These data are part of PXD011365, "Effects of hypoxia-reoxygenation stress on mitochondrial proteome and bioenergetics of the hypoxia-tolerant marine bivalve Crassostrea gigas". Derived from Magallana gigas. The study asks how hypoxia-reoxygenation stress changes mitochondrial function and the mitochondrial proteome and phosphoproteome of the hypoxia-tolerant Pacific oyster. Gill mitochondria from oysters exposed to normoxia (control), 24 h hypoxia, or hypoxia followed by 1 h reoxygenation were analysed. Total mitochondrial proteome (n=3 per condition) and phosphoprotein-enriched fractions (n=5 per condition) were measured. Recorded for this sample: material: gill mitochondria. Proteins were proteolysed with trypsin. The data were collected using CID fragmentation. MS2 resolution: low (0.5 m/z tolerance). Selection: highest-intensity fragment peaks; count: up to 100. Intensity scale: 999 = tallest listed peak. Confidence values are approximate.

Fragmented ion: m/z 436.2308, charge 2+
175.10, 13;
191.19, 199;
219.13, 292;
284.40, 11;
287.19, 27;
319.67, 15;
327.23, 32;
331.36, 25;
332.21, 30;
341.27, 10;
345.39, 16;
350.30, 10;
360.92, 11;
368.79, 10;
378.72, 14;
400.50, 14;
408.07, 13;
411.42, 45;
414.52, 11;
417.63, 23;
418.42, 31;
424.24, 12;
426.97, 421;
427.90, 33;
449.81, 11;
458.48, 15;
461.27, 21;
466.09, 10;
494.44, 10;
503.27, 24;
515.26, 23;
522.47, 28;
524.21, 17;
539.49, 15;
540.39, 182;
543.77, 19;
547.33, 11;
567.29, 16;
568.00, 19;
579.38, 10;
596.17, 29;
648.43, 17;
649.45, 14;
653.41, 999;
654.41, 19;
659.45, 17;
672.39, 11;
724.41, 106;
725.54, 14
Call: FAIEYTK, 0.99
Modified residues: none
Calculated monoisotopic mass: 870.4487 Da
Mass error: -1.9 ppm
Matched intensity: 79%
Bond coverage: 4 of 6
Precursor neutral mass: 870.447 Da
Order not fixed by the main ion series: Y5-K7
Labelled peaks: {"y3": 411.42, "y4": 540.39, "y5": 653.41, "y5(2+)": 327.23, "y6": 724.41, "b2": 219.13, "b3": 332.21, "b4": 461.27, "a2": 191.19, "parent-18(2+)": 426.97, "y5 13C": 654.41, "y6 13C": 725.54}